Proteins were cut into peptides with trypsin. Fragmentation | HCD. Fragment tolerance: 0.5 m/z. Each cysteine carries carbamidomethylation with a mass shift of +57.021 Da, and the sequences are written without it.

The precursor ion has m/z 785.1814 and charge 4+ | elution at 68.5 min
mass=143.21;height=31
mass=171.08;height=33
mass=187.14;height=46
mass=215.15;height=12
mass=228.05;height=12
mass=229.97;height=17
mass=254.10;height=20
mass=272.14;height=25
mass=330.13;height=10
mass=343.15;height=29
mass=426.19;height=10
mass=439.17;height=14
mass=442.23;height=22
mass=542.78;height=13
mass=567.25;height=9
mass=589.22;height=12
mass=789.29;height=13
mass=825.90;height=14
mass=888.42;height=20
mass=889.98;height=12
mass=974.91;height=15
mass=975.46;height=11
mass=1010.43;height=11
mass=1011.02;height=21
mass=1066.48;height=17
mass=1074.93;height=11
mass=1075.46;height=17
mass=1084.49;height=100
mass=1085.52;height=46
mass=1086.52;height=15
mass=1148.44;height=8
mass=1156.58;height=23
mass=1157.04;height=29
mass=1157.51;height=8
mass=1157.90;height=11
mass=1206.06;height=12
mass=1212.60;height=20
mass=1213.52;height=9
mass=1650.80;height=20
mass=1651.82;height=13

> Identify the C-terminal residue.
K (lysine).

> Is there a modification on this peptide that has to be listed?
Negative.

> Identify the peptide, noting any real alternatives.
{"AVTLDGGLVYEAGLKPNNLKPVVAEFHGTK": "high"}

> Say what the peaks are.
y10 1084.49; y10 13C 1085.52; b2 171.08; a2 143.21; y21(2+) 1157.04; b3 272.14; y4 442.23; y19(2+) 1011.02; y11 1212.60; y15 1650.80; y8 888.42; b3-H2O 254.10; y20(2+) 1075.46; y10-H2O 1066.48; y18(2+) 974.91; y15(2+) 825.90; y10(2+) 542.78; y15 13C 1651.82; y7 789.29; y16(2+) 889.98; y22(2+) 1206.06; y5 589.22; y11 13C 1213.52

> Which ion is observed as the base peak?
That peak, m/z 1084.49, is y10: the last 10 residues (PVVAEFHGTK), charge 1+.

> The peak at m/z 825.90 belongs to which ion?
Ion y15(2+) is the peak at m/z 825.90: the last 15 residues (PNNLKPVVAEFHGTK), charge 2+.